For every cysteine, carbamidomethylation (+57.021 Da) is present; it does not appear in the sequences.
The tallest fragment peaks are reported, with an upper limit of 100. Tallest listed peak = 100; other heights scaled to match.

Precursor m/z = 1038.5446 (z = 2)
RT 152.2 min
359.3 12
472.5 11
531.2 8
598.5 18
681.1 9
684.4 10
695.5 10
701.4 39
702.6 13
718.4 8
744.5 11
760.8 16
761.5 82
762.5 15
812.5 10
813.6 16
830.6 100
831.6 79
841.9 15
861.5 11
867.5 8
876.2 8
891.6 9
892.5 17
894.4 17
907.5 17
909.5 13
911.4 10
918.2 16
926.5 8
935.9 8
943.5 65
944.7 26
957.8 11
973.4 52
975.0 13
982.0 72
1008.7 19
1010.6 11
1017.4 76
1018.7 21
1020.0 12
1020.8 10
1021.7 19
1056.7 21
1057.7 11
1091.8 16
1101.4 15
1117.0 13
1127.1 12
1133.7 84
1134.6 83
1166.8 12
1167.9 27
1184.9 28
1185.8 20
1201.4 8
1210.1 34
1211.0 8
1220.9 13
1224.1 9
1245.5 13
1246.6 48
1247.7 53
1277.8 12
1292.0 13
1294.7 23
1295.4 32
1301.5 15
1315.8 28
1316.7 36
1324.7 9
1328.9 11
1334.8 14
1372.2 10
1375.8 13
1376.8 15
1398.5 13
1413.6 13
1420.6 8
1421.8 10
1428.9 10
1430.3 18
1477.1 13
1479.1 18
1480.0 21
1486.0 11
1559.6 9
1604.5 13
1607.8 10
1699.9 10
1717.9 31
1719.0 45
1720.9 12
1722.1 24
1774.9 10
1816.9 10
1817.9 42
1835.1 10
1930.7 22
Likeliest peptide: [+43.0058]-AQLNQYMQLIENDIVLK
Certainty: probable, 85%
Mods: carbamylation on the N-terminus; Theoretical neutral mass: 2075.0721 Da; Precursor mass error: +1.2 ppm; Intensity explained: 35%; Bond coverage: 10 of 16; Source protein: NADH dehydrogenase (ahpF, P42974); Location: 9-25; Measured neutral mass: 2075.075 Da
Matched peaks: [(359.3, "y3"), (701.4, "y6"), (830.6, "y7"), (943.5, "y8"), (1056.7, "y9"), (1184.9, "y10"), (1315.8, "y11"), (1720.9, "y14"), (598.5, "b5"), (761.5, "b6"), (892.5, "b7"), (1133.7, "b9"), (1246.6, "b10"), (1375.8, "b11"), (1717.9, "b14"), (1816.9, "b15"), (684.4, "y6-NH3"), (812.5, "y7-H2O"), (1166.8, "y10-H2O"), (744.5, "b6-NH3"), (1699.9, "b14-H2O"), (472.5, "y4 or y8++"), (702.6, "y6 M+1"), (762.5, "b6 M+1"), (944.7, "y8 M+1"), (1057.7, "y9 M+1"), (1185.8, "y10 M+1")]

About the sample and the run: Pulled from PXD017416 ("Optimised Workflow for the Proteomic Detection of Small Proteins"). The biological source of the sample is Bacillus subtilis subsp. subtilis str. 168. The proteins were cleaved with trypsin. Fragmentation by CID. Low-resolution MS/MS; allow 0.5 m/z on fragment masses.